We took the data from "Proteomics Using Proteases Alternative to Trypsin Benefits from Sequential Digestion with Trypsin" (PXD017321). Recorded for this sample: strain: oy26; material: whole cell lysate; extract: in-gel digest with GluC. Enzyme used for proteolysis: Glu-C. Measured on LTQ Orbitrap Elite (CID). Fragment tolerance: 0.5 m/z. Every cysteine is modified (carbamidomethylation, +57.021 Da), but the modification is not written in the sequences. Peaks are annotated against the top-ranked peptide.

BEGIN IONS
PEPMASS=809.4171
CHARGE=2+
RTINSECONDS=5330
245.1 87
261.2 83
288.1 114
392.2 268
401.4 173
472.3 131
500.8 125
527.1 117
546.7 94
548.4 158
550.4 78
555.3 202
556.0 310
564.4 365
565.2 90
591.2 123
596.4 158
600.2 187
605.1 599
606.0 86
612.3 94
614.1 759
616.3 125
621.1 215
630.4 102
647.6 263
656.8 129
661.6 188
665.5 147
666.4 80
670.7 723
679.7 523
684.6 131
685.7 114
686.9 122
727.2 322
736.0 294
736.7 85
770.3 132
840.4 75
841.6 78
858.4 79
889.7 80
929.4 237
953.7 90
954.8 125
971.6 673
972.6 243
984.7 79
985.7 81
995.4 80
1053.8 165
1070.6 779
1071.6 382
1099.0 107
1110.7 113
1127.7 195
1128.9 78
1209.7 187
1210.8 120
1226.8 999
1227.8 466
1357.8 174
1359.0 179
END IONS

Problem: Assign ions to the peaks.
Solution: 1226.8 -> b12, 1070.6 -> b10, 614.1 -> b12^2+, 971.6 -> b9, 679.7 -> b13^2+, 1227.8 -> b12 isotope, 1071.6 -> b10 isotope, 564.4 -> b11^2+, 392.2 -> y3, 647.6 -> y6, 972.6 -> b9 isotope, 1127.7 -> b11, 1209.7 -> b12-NH3, 1357.8 -> b13, 548.4 -> y5, 684.6 -> b6, 1210.8 -> b12-NH3 isotope, 1110.7 -> b11-NH3, 630.4 -> y6-NH3, 261.2 -> y2, 858.4 -> b8, 1128.9 -> b11 isotope, 841.6 -> b8-NH3, 840.4 -> b8-H2O

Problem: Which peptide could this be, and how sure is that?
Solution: QIRNGDSSIVGVMIE
Estimated confidence: almost certain

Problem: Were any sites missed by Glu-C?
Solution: No missed cleavages.